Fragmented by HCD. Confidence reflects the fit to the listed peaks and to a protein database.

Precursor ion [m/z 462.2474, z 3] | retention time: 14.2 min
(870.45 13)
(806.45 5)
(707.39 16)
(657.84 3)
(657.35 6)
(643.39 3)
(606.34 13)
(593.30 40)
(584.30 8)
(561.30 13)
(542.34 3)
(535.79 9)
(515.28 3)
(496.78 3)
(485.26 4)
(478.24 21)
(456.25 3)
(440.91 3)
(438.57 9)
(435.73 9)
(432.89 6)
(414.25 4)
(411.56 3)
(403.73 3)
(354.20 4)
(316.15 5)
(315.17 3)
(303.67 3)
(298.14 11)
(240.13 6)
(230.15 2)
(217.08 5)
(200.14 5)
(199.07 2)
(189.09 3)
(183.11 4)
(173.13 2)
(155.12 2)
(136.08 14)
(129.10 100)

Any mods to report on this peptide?
Yes, specifically oxidation on M12.

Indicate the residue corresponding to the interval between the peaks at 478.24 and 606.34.
Gap of 128.10 observed, consistent with residue mass 128.09 for lysine (K).

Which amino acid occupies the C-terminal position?
It is methionine (M).

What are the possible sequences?
AKDTVYTKGRVM[Oxidation] (firm)

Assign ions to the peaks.
y10++ 593.30, y4 478.24, y6 707.39, immonium Y 136.08, y7 870.45, y10-CH4SO++ 561.30, y5 606.34, b3-NH3 298.14, y7++ 435.73, y11+++ 438.57, y9++ 535.79, y10-H2O++ 584.30, y11++ 657.35, int DTV 316.15, y7-CH4SO 806.45, int DT 217.08, b2 200.14, y6++ 354.20, y4-CH4SO 414.25, y8++ 485.26, b2-NH3 183.11, y6-CH4SO 643.39, y5-CH4SO 542.34, b5 515.28, prec-CH4SO+++ 440.91, b3 315.17, y5++ 303.67, prec-H2O+++ 456.25, int DT-CO 189.09, y7-CH4SO++ 403.73, int TK 230.15, int DT-H2O 199.07